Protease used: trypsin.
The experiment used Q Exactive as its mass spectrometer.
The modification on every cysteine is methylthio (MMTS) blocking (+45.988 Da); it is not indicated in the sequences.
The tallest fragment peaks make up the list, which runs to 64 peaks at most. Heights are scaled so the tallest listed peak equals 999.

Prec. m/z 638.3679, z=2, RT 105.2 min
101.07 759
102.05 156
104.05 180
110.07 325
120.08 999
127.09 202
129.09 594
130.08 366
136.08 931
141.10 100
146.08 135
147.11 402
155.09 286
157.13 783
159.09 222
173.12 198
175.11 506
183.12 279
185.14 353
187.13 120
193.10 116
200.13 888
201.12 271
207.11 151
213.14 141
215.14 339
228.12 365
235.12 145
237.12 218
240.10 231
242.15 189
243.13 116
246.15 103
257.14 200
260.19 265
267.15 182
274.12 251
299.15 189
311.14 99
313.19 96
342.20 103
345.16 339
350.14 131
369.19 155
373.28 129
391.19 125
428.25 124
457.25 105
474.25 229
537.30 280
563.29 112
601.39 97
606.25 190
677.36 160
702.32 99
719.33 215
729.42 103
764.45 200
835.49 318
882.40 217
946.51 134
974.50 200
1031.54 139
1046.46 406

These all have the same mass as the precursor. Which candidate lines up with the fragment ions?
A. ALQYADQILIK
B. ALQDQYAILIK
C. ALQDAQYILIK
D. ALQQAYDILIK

Best fit: D
The number of matched b and y ions is 4 for A, 5 for B, 4 for C and 7 for D.

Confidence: 0.99
Interpreted peaks: 136.08 is immonium Y, 157.13 is a_2, 101.07 is immonium Q, 147.11 is y_1, 835.49 is y_7, 537.30 is y_9-H2O^2, 260.19 is y_2, 764.45 is y_6, 946.51 is y_8-NH3, 350.14 is internal-AYD, 373.28 is y_3, 342.20 is internal-DIL, 601.39 is y_5, 313.19 is b_3